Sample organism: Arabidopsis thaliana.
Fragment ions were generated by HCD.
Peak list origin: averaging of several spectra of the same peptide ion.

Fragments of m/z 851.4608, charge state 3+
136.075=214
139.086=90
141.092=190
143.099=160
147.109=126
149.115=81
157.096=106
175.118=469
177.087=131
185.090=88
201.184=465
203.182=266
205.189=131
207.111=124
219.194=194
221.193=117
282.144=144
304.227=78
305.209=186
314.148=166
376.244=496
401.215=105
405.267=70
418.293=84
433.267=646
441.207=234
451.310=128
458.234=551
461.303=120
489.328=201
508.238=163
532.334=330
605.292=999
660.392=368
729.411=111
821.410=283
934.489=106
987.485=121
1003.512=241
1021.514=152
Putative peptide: [iTRAQ8plex]-QVQ[Deamidated]C[Carbamidomethyl]ISFIAYK[iTRAQ8plex]PPSFTG
ID confidence: 99%
Chemical formula: C104[13C]14H182N26[15N]2O32S | Calculated monoisotopic mass: 2551.3606 Da | Cleavages seen: 8 of 16 | Organism: Arabidopsis thaliana
Annotated peaks: y6 (605.29), b1 (433.27), b2 (532.33), b4 (821.41), b6-H2O (1003.51), imm(Y) (136.08), tag ion (305.21), y5 (508.24), b6 (1021.51), PPS internal (282.14), y2 (177.09), b5 (934.49), a1 (405.27)